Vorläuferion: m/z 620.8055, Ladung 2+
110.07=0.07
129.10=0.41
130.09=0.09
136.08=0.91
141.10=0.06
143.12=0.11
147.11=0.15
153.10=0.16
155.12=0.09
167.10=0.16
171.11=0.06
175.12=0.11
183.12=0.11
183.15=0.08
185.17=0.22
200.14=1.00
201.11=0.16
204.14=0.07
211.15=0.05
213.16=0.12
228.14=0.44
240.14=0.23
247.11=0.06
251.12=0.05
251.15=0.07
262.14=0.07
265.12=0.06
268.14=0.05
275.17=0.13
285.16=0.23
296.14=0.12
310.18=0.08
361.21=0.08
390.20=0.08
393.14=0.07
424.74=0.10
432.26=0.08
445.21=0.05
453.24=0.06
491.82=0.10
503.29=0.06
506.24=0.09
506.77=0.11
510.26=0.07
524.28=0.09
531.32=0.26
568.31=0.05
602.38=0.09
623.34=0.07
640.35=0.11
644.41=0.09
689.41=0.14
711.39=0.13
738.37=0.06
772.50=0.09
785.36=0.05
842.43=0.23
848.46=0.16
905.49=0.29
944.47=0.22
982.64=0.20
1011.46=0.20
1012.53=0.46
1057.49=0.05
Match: DGYGPNIDVYK 0.99
Modified residues: none
Elemental formula: C56H81N13O19
Share of listed intensity explained: 24%
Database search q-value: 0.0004
Order not fixed by the main ion series: D1-Y3, P5-I7, D8-V9
Assigned peaks: y(1) at 147.11, y(2) at 310.18, y(4) at 524.28, y(7) at 848.46, y(7)^2+ at 424.74, y(8) at 905.49, b(4) at 393.14, y(1)-18 at 129.10, y(1)-17 at 130.09, imm. Y at 136.08
Likely co-fragmented peptide: NIGIMAHIDAGK/2 at m/z 620.34, with y(2) at 204.14, b(2) at 228.14, y(3) at 275.17, b(3) at 285.16, y(4) at 390.20, y(5) at 503.29, y(6) at 640.35, y(7) at 711.39, y(8) at 842.43, y(10) at 1012.53

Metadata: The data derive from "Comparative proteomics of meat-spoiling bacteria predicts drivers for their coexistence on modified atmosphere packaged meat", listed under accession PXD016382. Conditions of this sample: material: bacterial cells; medium: meat simulation medium; time: exponential growth phase. The digesting enzyme was trypsin. Instrument and fragmentation method: Q Exactive HF-X, HCD.